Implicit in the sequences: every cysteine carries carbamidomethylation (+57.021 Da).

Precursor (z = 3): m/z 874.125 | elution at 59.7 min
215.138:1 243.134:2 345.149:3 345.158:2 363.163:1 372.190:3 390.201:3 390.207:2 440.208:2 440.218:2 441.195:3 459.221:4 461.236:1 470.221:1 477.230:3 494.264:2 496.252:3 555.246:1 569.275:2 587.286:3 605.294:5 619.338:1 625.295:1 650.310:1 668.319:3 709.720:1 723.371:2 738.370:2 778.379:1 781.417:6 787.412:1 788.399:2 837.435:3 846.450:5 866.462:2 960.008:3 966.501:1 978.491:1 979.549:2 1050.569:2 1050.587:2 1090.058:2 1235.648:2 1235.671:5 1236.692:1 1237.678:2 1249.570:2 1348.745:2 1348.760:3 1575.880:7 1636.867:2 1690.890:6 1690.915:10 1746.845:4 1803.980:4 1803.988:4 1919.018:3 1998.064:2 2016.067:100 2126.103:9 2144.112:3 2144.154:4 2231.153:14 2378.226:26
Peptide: EIFSQPDIDGGLIGGAALKLEDFSK [0.99]
Elemental formula: C118H186N28O39; Backbone bonds with an ion: 14 of 24; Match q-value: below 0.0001; Protein match: Triosephosphate isomerase (tpiA, A0A3M7L7U7); Position in protein: 222-246; Organism: Chryseobacterium nematophagum; Observed mass: 2619.353 Da
Peak assignments:
738.37,y6
866.46,y7
979.55,y8
1050.59,y9
1235.67,y12
1348.75,y13
1575.88,y16
1690.89,y17
1803.99,y18
1919.02,y19
960.01,y19 2+
2016.07,y20
2144.11,y21
2231.15,y22
2378.23,y23
243.13,b2
390.20,b3
477.23,b4
605.29,b5
837.44,y17-NH3 2+
1998.06,y20-H2O
2126.10,y21-H2O
372.19,b3-H2O
459.22,b4-H2O
587.29,b5-H2O
215.14,a2
441.20,PDID internal

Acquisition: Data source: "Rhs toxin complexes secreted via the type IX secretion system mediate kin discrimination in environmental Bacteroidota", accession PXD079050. Organism(s): Chryseobacterium nematophagum. Sample conditions: material: culture supernatant (secreted proteins); time: overnight culture; extract: TCA precipitation. Proteolysis: trypsin. Spectra were acquired on timsTOF HT.